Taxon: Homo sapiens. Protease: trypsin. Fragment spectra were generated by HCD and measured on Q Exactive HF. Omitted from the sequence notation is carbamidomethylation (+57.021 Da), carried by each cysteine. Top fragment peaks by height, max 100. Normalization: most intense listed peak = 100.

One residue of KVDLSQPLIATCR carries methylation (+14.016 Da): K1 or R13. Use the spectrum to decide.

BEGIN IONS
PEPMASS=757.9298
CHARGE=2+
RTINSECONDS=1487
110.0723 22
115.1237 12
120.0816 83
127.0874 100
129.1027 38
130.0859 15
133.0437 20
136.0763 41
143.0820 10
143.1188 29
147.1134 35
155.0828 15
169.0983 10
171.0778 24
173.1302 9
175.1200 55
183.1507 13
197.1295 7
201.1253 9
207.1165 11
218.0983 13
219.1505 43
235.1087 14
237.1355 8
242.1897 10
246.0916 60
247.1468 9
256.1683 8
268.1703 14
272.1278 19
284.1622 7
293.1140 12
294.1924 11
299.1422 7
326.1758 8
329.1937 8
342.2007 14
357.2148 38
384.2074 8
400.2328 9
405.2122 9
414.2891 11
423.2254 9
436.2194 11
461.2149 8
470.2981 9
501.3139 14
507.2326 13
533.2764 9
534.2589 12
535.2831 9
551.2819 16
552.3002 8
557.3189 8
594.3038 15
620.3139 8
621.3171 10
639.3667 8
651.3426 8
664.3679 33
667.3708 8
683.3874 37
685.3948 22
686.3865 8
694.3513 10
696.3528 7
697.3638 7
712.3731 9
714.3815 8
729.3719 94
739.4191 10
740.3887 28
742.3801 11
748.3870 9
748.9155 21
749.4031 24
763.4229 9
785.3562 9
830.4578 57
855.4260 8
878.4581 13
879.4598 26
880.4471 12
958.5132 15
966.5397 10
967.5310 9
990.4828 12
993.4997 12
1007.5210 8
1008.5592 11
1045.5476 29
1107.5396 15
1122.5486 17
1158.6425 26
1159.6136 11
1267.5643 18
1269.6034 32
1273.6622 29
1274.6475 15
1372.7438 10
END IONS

With the modification on K1 there is a fit to y(1) at 175.1200, b(3) at 357.2148 and y(7) at 830.4578; with it on R13 there is not. site: K1 | peptide: K(me)VDLSQPLIATCR.

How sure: good, 85%
Ions assigned: 115.12 -> a(1) | 133.04 -> imm. C(cam) | 175.12 -> y(1) | 242.19 -> b(2) | 357.21 -> b(3) | 470.30 -> b(4) | 507.23 -> y(4) | 557.32 -> b(5) | 620.31 -> y(5) | 667.37 -> b(6)-H2O | 685.39 -> b(6) | 748.92 -> precursor-H2O++ | 749.40 -> precursor-NH3++ | 830.46 -> y(7) | 958.51 -> y(8) | 1045.55 -> y(9) | 1158.64 -> y(10) | 1273.66 -> y(11) | 1372.74 -> y(12)